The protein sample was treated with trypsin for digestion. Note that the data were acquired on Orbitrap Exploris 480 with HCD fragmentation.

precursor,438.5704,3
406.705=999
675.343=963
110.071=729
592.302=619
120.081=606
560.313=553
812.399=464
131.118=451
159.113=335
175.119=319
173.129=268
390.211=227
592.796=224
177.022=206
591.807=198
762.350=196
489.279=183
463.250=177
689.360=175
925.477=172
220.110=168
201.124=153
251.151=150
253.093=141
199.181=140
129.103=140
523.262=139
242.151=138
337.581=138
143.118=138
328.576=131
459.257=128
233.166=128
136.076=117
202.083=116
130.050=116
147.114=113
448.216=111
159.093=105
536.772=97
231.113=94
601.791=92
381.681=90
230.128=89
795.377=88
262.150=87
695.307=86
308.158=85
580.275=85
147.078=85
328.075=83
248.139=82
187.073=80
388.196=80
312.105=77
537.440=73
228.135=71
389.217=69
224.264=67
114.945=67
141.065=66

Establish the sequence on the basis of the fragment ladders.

Neutral mass 1312.689 Da (precursor m/z 438.5704, 3+).

From a start of water plus a proton (19.018), the y ions read from the C-terminal end:
y1 175.119: +156.101 = R
y2 262.150: +87.031 = S
y3 390.211: +128.061 = Q
y4 489.279: +99.068 = V
y5 560.313: +71.034 = A
y6 675.343: +115.030 = D
y7 812.399: +137.056 = H
y8 925.477: +113.078 = L/I
Delta (MH+ - last y): 388.22 = residues left unassigned

Start at 1.007 (a proton) and follow the b series from the N-terminus:
b2 242.151: +241.144 = a gap, perhaps L/I + Q
b3 389.217: +147.066 = F

That gives [gap 241.144]FLHDAVQSR; these steps do not settle the rest. Leu and Ile weigh the same, so both are written L.

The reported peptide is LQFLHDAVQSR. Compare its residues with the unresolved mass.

Gap 241.144 -> LQ (241.143)
The whole peptide comes to 1312.689 Da, against 1312.689 measured.

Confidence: high, 99%
Ion assignments:
Imm-H: 110.071
Imm-F: 120.081
y1: 175.119
internal DA: 187.073
internal VQ: 228.135
b2: 242.151
internal LH: 251.151
internal HD: 253.093
y2: 262.150
b3: 389.217
y3: 390.211
y7(2+): 406.705
y8(2+): 463.250
y4: 489.279
y9(2+): 536.772
y5: 560.313
y10-H2O(2+): 591.807
y10-NH3(2+): 592.302
y6: 675.343
y7-NH3: 795.377
y7: 812.399
y8: 925.477